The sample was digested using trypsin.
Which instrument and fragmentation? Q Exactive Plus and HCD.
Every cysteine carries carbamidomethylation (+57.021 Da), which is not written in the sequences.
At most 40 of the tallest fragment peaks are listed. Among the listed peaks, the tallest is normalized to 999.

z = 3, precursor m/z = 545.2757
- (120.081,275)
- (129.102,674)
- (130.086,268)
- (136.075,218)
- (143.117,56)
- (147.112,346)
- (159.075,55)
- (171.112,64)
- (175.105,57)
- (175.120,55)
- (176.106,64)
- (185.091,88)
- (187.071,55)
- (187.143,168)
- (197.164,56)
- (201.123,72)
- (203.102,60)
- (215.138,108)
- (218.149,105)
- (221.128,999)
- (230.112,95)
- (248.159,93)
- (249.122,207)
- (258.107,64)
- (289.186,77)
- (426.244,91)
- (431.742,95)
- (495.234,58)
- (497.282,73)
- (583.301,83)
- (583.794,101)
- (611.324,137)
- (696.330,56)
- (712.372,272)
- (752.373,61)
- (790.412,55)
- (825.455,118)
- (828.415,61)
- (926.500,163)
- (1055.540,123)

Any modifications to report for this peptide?
No, there is none to report.

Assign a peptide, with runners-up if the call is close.
- TFTTQETLTNAHAAK (confident)

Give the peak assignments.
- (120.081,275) [imm. F]
- (129.102,674) [y1-18]
- (130.086,268) [y1-17]
- (136.075,218) [none]
- (143.117,56) [none]
- (147.112,346) [y1]
- (159.075,55) [none]
- (171.112,64) [none]
- (175.105,57) [TT-28 internal]
- (175.120,55) [none]
- (176.106,64) [none]
- (185.091,88) [TT-18 internal]
- (187.071,55) [none]
- (187.143,168) [TL-28 internal]
- (197.164,56) [none]
- (201.123,72) [y2-17]
- (203.102,60) [TT internal]
- (215.138,108) [TL internal]
- (218.149,105) [y2]
- (221.128,999) [a2]
- (230.112,95) [TQ internal]
- (248.159,93) [none]
- (249.122,207) [b2]
- (258.107,64) [QE internal]
- (289.186,77) [y3]
- (426.244,91) [y4]
- (431.742,95) [none]
- (495.234,58) [none]
- (497.282,73) [y5]
- (583.301,83) [y11-18^2]
- (583.794,101) [y11-17^2]
- (611.324,137) [y6]
- (696.330,56) [none]
- (712.372,272) [y7]
- (752.373,61) [none]
- (790.412,55) [none]
- (825.455,118) [y8]
- (828.415,61) [none]
- (926.500,163) [y9]
- (1055.540,123) [y10]